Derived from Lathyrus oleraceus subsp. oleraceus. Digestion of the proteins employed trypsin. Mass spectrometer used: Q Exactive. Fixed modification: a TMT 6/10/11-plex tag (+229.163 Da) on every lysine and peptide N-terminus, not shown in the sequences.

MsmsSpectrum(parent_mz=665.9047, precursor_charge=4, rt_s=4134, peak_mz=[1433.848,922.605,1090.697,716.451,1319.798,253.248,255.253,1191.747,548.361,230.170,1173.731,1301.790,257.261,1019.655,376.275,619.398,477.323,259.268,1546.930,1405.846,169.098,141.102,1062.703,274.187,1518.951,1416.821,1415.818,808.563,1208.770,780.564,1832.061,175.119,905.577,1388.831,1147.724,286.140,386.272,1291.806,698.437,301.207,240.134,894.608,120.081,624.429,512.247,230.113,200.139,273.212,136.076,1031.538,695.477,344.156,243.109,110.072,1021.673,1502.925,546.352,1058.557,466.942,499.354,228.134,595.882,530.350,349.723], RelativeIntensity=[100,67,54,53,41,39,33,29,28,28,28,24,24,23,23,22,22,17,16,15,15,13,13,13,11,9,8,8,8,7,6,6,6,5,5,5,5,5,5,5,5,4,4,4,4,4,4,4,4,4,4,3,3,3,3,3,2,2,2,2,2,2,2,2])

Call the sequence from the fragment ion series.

Since the precursor at m/z 665.9047 has charge 4+, its neutral mass is 2659.590 Da.

With water plus a proton (19.018) as the starting point, the y ladder from the C-terminus reads:
y1 376.275: +357.257 = K(+229.16)
y2 477.323: +101.048 = T
y3 548.361: +71.038 = A
y4 619.398: +71.037 = A
y5 716.451: +97.053 = P
MH+ exceeds the last y ion by 1944.15, corresponding to an open gap

b ions: N-terminus first, starting mass one proton (1.007):
b1 386.272: +385.265 = R with the terminal +229.16
b2 499.354: +113.082 = L/I
b4 695.477: +196.123 = a mass that would fit P + V
b5 808.563: +113.086 = L/I
b6 922.605: +114.042 = N
b7 1019.655: +97.050 = P
b8 1090.697: +71.042 = A
b9 1191.747: +101.050 = T
b10 1319.798: +128.051 = Q
b11 1433.848: +114.050 = N
b12 1546.930: +113.082 = L/I
b? 1832.061: +285.131 = a mass that would fit E + R, or V + W

Between the cleavages of b 1832.061 and y 716.451, by the precursor mass: 113.09 = L/I

Partial sequence: RL<196.123>LNPATQNL<285.131>LPAATK. Leu and Ile weigh the same, so both are written L.

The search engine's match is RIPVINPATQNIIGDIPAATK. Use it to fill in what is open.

Gap 196.123 -> PV (196.121)
Gap 285.131 -> IGD (285.132)
The peptide's calculated mass is 2659.579 Da.

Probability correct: 99%
Identified fragments: 141.102 = PA-CO internal | 169.098 = PA internal | 200.139 = IN-CO internal | 228.134 = IN internal | 230.113 = TQ internal | 230.170 = cleaved tag | 240.134 = PAA internal | 243.109 = QN internal | 286.140 = IGD internal | 344.156 = TQN internal | 349.723 = y5-H2O²⁺ | 376.275 = y1 | 386.272 = b1 | 477.323 = y2 | 499.354 = b2 | 512.247 = PATQN internal | 530.350 = y3-H2O | 548.361 = y3 | 619.398 = y4 | 695.477 = b4 | 698.437 = y5-H2O | 716.451 = y5 | 780.564 = a5 | 808.563 = b5 | 894.608 = a6 | 905.577 = b6-NH3 | 922.605 = b6 | 1019.655 = b7 | 1062.703 = a8 | 1090.697 = b8 | 1173.731 = b9-H2O | 1191.747 = b9 | 1291.806 = a10 | 1301.790 = b10-H2O | 1319.798 = b10 | 1405.846 = a11 | 1416.821 = b11-NH3 | 1433.848 = b11 | 1546.930 = b12 | 1832.061 = b15